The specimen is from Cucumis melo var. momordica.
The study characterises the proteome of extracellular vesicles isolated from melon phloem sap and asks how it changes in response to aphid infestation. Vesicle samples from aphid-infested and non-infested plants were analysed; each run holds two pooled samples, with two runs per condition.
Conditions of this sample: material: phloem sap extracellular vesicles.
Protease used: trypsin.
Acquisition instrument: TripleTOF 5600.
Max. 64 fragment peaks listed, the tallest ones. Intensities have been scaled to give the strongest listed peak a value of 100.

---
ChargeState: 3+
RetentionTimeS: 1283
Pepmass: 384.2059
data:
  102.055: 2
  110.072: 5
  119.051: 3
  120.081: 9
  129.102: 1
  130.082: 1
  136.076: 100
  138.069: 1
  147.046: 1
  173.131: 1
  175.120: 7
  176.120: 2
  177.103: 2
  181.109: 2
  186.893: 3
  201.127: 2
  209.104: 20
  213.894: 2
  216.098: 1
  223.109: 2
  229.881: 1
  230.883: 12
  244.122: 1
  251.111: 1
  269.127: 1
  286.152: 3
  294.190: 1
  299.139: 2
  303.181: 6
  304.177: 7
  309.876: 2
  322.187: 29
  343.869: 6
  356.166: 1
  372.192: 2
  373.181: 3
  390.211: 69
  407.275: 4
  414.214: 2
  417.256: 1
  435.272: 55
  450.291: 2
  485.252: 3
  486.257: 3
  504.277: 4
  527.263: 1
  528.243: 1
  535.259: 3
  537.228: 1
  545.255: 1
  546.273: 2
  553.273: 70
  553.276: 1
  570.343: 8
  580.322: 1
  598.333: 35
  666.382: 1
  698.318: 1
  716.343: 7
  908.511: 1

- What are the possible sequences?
  HAILYYSQR, 99%

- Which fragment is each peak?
  136.08 imm(Y)
553.27 y4
390.21 y3
435.27 b4
598.33 b5
322.19 b3
209.10 b2
570.34 a5
175.12 y1
716.34 y5
304.18 b3-H2O
303.18 y2
110.07 imm(H)
407.28 a4
535.26 y4-H2O
373.18 y3-NH3
286.15 y2-NH3
181.11 a2
417.26 b4-H2O
216.10 int SQ
698.32 y5-H2O
294.19 a3
580.32 b5-H2O

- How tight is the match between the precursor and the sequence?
  We calculate m/z 384.2050, so the error is +2.4 ppm.

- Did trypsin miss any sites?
  No missed sites.

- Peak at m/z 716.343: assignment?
  m/z 716.343 corresponds to y5, i.e. the last 5 residues (YYSQR), charge 1+.